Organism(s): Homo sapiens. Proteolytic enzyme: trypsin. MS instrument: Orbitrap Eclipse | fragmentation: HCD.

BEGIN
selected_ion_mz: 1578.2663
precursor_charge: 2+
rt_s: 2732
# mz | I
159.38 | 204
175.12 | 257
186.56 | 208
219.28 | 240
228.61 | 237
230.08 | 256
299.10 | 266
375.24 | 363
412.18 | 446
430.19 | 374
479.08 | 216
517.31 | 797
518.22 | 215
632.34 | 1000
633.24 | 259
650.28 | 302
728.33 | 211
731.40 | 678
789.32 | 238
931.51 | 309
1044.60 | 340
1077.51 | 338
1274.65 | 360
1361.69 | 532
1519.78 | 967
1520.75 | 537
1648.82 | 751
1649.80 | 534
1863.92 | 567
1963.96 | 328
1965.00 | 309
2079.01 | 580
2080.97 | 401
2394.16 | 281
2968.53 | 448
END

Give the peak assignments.
175.12 y1, 375.24 y3, 517.31 y5, 632.34 y6, 731.40 y7, 931.51 y9, 1044.60 y10, 1274.65 y12, 1361.69 y13, 1519.78 y15, 1648.82 y16, 1963.96 y19, 2079.01 y20, 230.08 b2, 430.19 b4, 650.28 b6, 1077.51 b10, 299.10 b3-18, 412.18 b4-18, 633.24 b6-17

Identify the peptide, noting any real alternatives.
NDSLYGISNIDTTIEGTSDDLTVVDAASLR
Probability: 99%

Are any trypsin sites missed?
Count: 0.

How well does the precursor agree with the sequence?
That is an error of +0.9 ppm, since the calculated m/z is 1578.2650.

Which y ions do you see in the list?
y1, y3, y5, y6, y7, y9, y10, y12, y13, y15, y16, y19 and y20.

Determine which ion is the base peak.
The peak at m/z 632.34 is assigned to y6, which represents the last 6 residues (DAASLR), charge 1+.